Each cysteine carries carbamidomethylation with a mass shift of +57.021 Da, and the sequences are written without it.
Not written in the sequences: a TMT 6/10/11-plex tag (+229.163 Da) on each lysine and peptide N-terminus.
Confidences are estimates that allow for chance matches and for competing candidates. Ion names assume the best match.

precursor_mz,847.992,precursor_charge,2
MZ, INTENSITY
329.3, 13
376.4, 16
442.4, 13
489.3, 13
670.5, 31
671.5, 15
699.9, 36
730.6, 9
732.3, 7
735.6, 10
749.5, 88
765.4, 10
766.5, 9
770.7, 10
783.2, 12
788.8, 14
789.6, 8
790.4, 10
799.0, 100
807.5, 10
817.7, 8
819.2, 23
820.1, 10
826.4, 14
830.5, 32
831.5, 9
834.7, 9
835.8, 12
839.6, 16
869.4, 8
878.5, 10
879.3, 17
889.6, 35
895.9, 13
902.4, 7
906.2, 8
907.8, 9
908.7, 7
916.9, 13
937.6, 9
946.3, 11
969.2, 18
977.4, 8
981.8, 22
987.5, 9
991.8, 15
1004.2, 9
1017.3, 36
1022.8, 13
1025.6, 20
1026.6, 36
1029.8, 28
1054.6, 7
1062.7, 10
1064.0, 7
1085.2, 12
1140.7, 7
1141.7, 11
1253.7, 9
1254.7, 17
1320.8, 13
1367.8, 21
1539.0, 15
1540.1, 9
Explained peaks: b1 at 329.3; y1 at 376.4; b2 at 442.4; b4 at 670.5; b4+i at 671.5; y4 at 765.4; b5 at 817.7; y5 at 878.5; y6 at 1025.6; y7 at 1140.7; y8 at 1253.7
Interpretation: VLLDFLMEEK (0.99)
Mods: only the fixed ones
Share of listed intensity explained: 14%
Source protein: Gamma-tubulin complex component 2 (TUBGCP2, Q9BSJ2)
Location: 498-507
Taxon: Homo sapiens
Neutral mass: 1693.969 Da

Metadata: Source species: Homo sapiens. The proteins underwent trypsin digestion. Run on Orbitrap Fusion Lumos, fragmented with CID. Fragment tolerance: 0.5 m/z.